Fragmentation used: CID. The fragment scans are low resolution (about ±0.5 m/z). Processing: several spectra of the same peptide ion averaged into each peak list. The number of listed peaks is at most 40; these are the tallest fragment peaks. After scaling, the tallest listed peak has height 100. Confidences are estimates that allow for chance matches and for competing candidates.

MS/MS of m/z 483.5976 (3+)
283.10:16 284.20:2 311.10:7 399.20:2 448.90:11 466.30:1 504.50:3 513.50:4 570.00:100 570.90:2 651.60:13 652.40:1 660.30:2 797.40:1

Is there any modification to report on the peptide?
Negative.

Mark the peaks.
y6 = 660.30, y7 +H = 797.40, y8(2+) +V = 448.90, y10(2+) +LE = 570.00, y11(2+) +Y = 651.60, b2 +FY = 311.10, y9-H2O(2+) = 504.50, a2 = 283.10

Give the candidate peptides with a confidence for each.
1. FYLEVHEALVTK	99%